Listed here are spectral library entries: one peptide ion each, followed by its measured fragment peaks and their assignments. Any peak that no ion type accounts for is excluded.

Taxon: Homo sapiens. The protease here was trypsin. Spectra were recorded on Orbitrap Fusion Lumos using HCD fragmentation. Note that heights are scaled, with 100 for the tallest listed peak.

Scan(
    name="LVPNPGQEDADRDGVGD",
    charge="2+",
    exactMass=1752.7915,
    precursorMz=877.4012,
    peaks=[
    (184.108,8,"PN-CO internal"),
    (185.165,10,"a2"),
    (191.066,3,"y2"),
    (212.103,39,"PN internal"),
    (213.160,4,"b2"),
    (283.140,5,"PGQ internal"),
    (412.184,4,"PGQE internal"),
    (494.236,7,"PNPGQ internal"),
    (527.210,4,"PGQED internal"),
    (618.286,7,"y6"),
    (656.773,6,"y13-H2O²⁺"),
    (657.265,7,"y13-NH3²⁺"),
    (665.779,100,"y13²⁺"),
    (722.800,6,"y14²⁺"),
    (733.310,4,"y7"),
    (771.326,66,"y15²⁺"),
    (804.346,14,"y8"),
    (818.411,3,"b8-NH3"),
    (919.374,11,"y9"),
    (1048.417,14,"y10"),
    (1176.473,5,"y11"),
    (1233.497,12,"y12"),
    (1330.550,64,"y13"),
    (1444.594,4,"y14"),
    (1541.647,15,"y15")
]
)
Match confidence: very high

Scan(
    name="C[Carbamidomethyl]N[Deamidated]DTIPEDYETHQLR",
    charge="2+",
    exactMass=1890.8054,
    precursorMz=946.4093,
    peaks=[
    (133.043,2,"a1"),
    (175.119,4,"y1"),
    (227.103,2,"PE internal"),
    (276.065,3,"b2"),
    (288.203,2,"y2"),
    (314.098,3,"N[Deamidated]DT-H2O internal"),
    (332.108,2,"N[Deamidated]DT internal"),
    (342.130,2,"PED internal"),
    (373.081,2,"b3-H2O"),
    (391.091,6,"b3"),
    (416.261,4,"y3"),
    (445.191,2,"N[Deamidated]DTI internal"),
    (464.143,2,"a4"),
    (474.129,16,"b4-H2O"),
    (475.113,2,"b4-NH3"),
    (492.139,15,"b4"),
    (531.254,3,"y8²⁺"),
    (553.320,4,"y4"),
    (577.228,11,"a5"),
    (587.213,12,"b5-H2O"),
    (605.224,7,"b5"),
    (635.297,2,"y10-H2O²⁺"),
    (644.301,30,"y10²⁺"),
    (654.367,7,"y5"),
    (700.844,4,"y11²⁺"),
    (783.411,6,"y6"),
    (808.883,4,"y13²⁺"),
    (937.406,2,"precursor-H2O²⁺"),
    (937.898,3,"precursor-NH3²⁺"),
    (1043.495,2,"y8-H2O"),
    (1044.480,3,"y8-NH3"),
    (1061.500,33,"y8"),
    (1190.545,5,"y9"),
    (1269.588,5,"y10-H2O"),
    (1270.576,5,"y10-NH3"),
    (1287.595,100,"y10"),
    (1400.678,8,"y11"),
    (1501.735,4,"y12")
]
)
Match confidence: very high

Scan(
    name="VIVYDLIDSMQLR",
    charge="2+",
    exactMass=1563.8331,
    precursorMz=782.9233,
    peaks=[
    (136.076,12,"immonium Y"),
    (175.119,11,"y1"),
    (185.165,72,"a2"),
    (201.123,4,"DL-CO internal"),
    (213.160,94,"b2"),
    (229.118,3,"DL internal"),
    (235.144,13,"VY-CO internal"),
    (263.139,8,"VY internal"),
    (279.097,5,"YD internal"),
    (288.203,6,"y2"),
    (312.228,27,"b3"),
    (376.224,2,"IVY internal"),
    (378.166,26,"VYD internal"),
    (392.181,8,"YDL internal"),
    (416.261,7,"y3"),
    (447.296,3,"a4"),
    (475.291,2,"b4"),
    (491.250,15,"IVYD internal"),
    (505.265,4,"YDLI internal"),
    (547.302,9,"y4"),
    (572.310,3,"b5-H2O"),
    (590.319,11,"b5"),
    (634.334,46,"y5"),
    (703.403,7,"b6"),
    (732.332,3,"y6-NH3"),
    (749.361,77,"y6"),
    (862.445,71,"y7"),
    (975.529,52,"y8"),
    (1073.529,3,"y9-NH3"),
    (1090.556,77,"y9"),
    (1235.606,4,"y10-H2O"),
    (1253.619,100,"y10"),
    (1334.684,2,"y11-H2O"),
    (1352.687,68,"y11")
]
)
Match confidence: very high

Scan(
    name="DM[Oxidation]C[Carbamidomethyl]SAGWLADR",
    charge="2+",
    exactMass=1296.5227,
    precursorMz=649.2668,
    peaks=[
    (133.043,12,"immonium C(cam)"),
    (159.092,6,"immonium W"),
    (175.119,36,"y1"),
    (187.071,6,"AD internal"),
    (199.071,15,"b2-CH4SO"),
    (263.070,56,"b2"),
    (290.146,15,"y2"),
    (359.102,9,"b3-CH4SO"),
    (361.183,35,"y3"),
    (395.106,5,"a3"),
    (423.101,15,"b3"),
    (474.267,44,"y4"),
    (492.122,5,"b4-H2O"),
    (518.237,5,"y9²⁺"),
    (563.160,5,"b5-H2O"),
    (617.269,15,"precursor-CH4SO²⁺"),
    (660.347,22,"y5"),
    (717.369,89,"y6"),
    (788.406,63,"y7"),
    (857.428,5,"y8-H2O"),
    (875.438,78,"y8"),
    (1018.442,5,"y9-NH3"),
    (1035.469,100,"y9")
]
)
Match confidence: very high